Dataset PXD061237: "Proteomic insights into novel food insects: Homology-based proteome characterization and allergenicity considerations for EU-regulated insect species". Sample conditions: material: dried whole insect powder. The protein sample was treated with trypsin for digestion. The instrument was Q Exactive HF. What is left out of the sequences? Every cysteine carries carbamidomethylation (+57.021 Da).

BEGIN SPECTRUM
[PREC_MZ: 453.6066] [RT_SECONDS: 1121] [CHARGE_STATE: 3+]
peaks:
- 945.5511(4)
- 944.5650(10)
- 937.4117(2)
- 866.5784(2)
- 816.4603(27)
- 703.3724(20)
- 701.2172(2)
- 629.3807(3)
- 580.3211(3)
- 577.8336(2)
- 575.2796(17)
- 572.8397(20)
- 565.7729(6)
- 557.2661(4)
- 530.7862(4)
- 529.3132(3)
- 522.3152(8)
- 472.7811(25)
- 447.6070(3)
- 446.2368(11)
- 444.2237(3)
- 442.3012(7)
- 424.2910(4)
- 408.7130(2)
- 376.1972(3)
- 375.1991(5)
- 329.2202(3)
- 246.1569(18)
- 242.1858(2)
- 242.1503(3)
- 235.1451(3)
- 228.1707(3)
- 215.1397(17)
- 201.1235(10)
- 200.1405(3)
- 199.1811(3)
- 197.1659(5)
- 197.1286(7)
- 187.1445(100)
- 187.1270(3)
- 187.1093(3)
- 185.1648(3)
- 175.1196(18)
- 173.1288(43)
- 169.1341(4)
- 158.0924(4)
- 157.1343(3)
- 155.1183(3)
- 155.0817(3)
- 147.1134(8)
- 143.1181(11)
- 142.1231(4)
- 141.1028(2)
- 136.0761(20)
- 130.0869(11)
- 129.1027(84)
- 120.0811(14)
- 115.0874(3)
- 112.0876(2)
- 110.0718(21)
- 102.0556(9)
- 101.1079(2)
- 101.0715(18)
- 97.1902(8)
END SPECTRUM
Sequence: TLTVKLKEAEAR
Confidence: secure, 99%
Molecular formula: C59H107N17O19; Monoisotopic mass: 1357.7929 Da; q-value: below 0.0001; From protein: Tropomyosin (GEV33_007527, A0A482D3R9); Location: 227-238; Observed mass: 1357.798 Da
Explained peaks:
- 101.1079: immonium K
- 102.0556: immonium E
- 112.0876: immonium R-NH3
- 158.0924: y1-NH3+
- 173.1288: int(TV-CO)
- 175.1196: y1+
- 187.1445: a2+
- 197.1286: b2-H2O+
- 201.1235: int(TV)
- 215.1397: b2+
- 228.1707: int(VK)
- 242.1858: int(KL)
- 246.1569: y2+
- 329.2202: int(TVK)
- 375.1991: y3+
- 442.3012: int(LTVK)
- 446.2368: y4+
- 447.6070: precursor-H2O+++
- 472.7811: y8++
- 522.3152: y9++
- 557.2661: y5-H2O+
- 572.8397: y10++
- 575.2796: y5+
- 629.3807: y11++
- 703.3724: y6+
- 816.4603: y7+